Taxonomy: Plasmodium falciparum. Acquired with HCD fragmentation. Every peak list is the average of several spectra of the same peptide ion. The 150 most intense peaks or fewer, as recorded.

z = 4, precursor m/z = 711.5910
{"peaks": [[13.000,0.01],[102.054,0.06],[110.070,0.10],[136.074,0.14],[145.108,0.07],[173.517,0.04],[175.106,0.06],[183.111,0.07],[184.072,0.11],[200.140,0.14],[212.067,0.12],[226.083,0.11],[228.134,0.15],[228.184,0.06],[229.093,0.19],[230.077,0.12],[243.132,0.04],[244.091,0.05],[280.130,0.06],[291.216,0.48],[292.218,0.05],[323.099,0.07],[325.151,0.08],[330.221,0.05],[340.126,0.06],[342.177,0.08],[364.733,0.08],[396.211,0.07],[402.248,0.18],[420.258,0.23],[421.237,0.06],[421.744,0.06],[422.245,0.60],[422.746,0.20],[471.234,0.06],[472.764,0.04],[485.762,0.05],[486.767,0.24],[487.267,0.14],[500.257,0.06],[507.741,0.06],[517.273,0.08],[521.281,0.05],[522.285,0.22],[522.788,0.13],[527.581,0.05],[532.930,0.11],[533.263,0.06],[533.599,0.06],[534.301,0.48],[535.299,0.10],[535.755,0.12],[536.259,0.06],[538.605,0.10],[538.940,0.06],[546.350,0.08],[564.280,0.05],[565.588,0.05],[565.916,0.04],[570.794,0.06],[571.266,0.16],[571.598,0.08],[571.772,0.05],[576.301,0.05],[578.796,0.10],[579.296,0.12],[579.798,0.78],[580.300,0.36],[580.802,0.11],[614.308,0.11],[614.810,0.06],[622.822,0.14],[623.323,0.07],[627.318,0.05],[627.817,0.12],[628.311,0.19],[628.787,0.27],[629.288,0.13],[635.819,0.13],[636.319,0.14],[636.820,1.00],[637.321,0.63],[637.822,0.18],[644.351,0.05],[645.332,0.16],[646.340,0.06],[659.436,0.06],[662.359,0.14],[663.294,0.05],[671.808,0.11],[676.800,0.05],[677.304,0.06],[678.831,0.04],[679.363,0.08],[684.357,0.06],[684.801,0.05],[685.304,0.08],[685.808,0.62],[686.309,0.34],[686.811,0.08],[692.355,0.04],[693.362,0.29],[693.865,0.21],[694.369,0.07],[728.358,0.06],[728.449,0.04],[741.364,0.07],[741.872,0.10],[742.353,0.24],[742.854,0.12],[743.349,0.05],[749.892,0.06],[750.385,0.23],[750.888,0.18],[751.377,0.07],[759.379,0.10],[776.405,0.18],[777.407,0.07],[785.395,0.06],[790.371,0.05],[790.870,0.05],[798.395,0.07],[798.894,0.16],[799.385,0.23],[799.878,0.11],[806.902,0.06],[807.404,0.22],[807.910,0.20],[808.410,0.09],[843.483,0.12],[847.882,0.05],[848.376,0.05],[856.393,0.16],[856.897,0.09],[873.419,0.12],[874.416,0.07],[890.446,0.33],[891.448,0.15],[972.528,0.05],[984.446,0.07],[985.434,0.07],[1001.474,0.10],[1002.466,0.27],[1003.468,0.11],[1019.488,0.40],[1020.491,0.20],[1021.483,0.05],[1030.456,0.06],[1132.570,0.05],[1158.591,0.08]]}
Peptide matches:
1. (itraq4)-K(itraq4)ELS(ph)DEADNLNNIENNQNEK(itraq4), secure
Modifications: an iTRAQ 4-plex tag on the N-terminus, an iTRAQ 4-plex tag on K1, phosphorylation on S4 and an iTRAQ 4-plex tag on K20; Formula: C105[13C]9H188N32[15N]3O47P; Calculated monoisotopic mass: 2842.3347 Da; Cleavages seen: 15 of 19; Order not shown by the fragments: K1-E2, S4-D5, A7-D8
Explained peaks: imm. E at 102.054; cleaved tag at 145.108; NL-CO internal at 200.140; EN-H2O internal at 226.083; NL internal at 228.134; NN internal at 229.093; DN internal at 230.077; EL internal at 243.132; EN internal at 244.091; y1+ at 291.216; y1+ isotope at 292.218; b3++ at 330.221; NLN internal at 342.177; b4-H3PO4++ at 364.733; y2-H2O+ at 402.248; y2+ at 420.258; b5-H3PO4++ at 422.245; b5-H3PO4++ isotope at 422.746; b5++ at 471.234; b6-H3PO4++ at 486.767; b6-H3PO4++ isotope at 487.267; y3-NH3+ at 517.273; b7-H3PO4++ at 522.285; b7-H3PO4++ isotope at 522.788; y3+ at 534.301; y3+ isotope at 535.299; b6++ at 535.755; b6++ isotope at 536.259; b2+ at 546.350; b8-H3PO4++ at 579.798; b8-H3PO4++ isotope at 580.300; b8-H3PO4++ 2nd isotope at 580.802; b8++ at 628.787; b8++ isotope at 629.288; b9-H3PO4++ at 636.820; b9-H3PO4++ isotope at 637.321; b9-H3PO4++ 2nd isotope at 637.822; y4-H2O+ at 644.351; y4-NH3+ at 645.332; y4-NH3+ isotope at 646.340; b3+ at 659.436; y4+ at 662.359; b9-H2O++ at 676.800; b9-H2O++ isotope at 677.304; b9++ at 685.808; b9++ isotope at 686.309; b9++ 2nd isotope at 686.811; b10-H3PO4++ at 693.362; b10-H3PO4++ isotope at 693.865; b10-H3PO4++ 2nd isotope at 694.369; b4-H3PO4+ at 728.449; b10++ at 742.353; b10++ isotope at 742.854; b10++ 2nd isotope at 743.349; b11-H3PO4++ at 750.385; b11-H3PO4++ isotope at 750.888; b11-H3PO4++ 2nd isotope at 751.377; y5-NH3+ at 759.379; y5+ at 776.405; y5+ isotope at 777.407; y12-H2O++ at 785.395; b11-H2O++ at 790.371; b11-H2O++ isotope at 790.870; b12-H3PO4++ at 807.404; b12-H3PO4++ isotope at 807.910; b12-H3PO4++ 2nd isotope at 808.410; b5-H3PO4+ at 843.483; b12-NH3++ at 847.882; b12-NH3++ isotope at 848.376; b12++ at 856.393; b12++ isotope at 856.897; y6-NH3+ at 873.419; y6-NH3+ isotope at 874.416; y6+ at 890.446; y6+ isotope at 891.448; b6-H3PO4+ at 972.528; y7-H2O+ at 1001.474; y7-NH3+ at 1002.466; y7-NH3+ isotope at 1003.468; y7+ at 1019.488; y7+ isotope at 1020.491; y7+ 2nd isotope at 1021.483; y8+ at 1132.570; b8-H3PO4+ at 1158.591